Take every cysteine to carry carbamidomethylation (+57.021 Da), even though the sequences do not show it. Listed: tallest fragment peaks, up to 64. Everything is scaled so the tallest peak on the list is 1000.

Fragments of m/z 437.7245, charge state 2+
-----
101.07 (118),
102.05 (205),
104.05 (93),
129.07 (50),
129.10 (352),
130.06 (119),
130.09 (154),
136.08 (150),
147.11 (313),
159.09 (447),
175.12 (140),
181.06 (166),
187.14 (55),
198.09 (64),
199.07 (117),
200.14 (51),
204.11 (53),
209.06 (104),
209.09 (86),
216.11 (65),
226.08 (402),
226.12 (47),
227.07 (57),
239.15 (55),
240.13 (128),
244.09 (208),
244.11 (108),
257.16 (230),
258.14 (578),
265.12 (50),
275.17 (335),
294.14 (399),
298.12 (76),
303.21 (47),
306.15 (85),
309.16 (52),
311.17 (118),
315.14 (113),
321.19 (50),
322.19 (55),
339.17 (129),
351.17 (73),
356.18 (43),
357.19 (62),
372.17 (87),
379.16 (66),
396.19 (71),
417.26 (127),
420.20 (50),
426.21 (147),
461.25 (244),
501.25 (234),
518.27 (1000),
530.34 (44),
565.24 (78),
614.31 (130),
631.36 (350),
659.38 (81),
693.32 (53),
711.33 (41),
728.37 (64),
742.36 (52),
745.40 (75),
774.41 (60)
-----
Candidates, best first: {"ENLGWQK": "very strong"}
Formula: C39H59N11O12
Monoisotopic mass: 873.4345 Da
Cleavages seen: 6 of 6
Order taken from the database: none
Annotated peaks: {"imm Q": 101.07, "a1": 102.05, "y1-H2O": 129.10, "y1-NH3": 130.09, "y1": 147.11, "imm W": 159.09, "b2-H2O": 226.08, "b2-NH3": 227.07, "b2": 244.09, "y2-H2O": 257.16, "y2-NH3": 258.14, "y2": 275.17, "int(WQ)": 315.14, "b3-H2O": 339.17, "int(LGW)": 357.19, "int(GWQ)": 372.17, "b4-H2O": 396.19, "y3": 461.25, "y4-NH3": 501.25, "y4": 518.27, "y5": 631.36, "y6-NH3": 728.37, "y6": 745.40}

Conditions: The peptides result from digestion with trypsin. Spectra were acquired on Q Exactive.